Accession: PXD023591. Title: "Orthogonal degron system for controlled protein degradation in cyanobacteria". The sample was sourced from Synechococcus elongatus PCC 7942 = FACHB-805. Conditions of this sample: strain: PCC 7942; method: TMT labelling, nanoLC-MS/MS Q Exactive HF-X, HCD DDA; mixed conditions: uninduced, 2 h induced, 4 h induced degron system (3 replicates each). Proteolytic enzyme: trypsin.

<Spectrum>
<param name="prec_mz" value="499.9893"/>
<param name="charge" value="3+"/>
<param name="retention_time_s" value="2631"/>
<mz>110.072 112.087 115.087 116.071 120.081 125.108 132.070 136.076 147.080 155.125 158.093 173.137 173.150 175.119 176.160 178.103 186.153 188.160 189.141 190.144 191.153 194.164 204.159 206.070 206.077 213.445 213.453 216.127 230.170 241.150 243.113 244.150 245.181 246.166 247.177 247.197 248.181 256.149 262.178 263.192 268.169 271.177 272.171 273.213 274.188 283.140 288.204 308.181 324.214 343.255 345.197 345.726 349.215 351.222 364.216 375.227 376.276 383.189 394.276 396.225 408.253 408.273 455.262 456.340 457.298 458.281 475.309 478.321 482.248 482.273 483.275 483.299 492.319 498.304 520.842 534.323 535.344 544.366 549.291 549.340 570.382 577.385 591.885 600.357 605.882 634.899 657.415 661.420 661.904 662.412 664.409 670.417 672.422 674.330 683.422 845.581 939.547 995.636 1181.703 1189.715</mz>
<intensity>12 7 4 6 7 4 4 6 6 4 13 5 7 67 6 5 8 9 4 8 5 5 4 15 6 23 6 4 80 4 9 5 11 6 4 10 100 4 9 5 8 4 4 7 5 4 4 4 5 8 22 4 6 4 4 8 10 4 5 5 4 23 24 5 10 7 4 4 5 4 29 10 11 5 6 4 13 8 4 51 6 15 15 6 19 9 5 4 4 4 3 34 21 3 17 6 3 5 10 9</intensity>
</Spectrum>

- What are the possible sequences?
  [TMT6plex]-DIK[TMT6plex]PANLLR
Estimated confidence: 99%

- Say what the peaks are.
  112.087: immonium R-NH3, 158.093: y1-NH3, 175.119: y1, 230.170: cleaved tag, 271.177: y2-NH3, 283.140: int(PAN), 288.204: y2, 345.197: b1, 396.225: int(PANL), 408.273: b3 2+, 458.281: b2, 492.319: b5 2+, 498.304: y4-NH3, 520.842: y7 2+, 549.340: b6 2+, 577.385: y8 2+, 605.882: b7 2+, 683.422: y6

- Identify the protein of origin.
  Serine/threonine-protein kinase B (Synpcc7942_1294, Q31NP5), residues 163 to 171 (not unique: other genes encoding it, 1).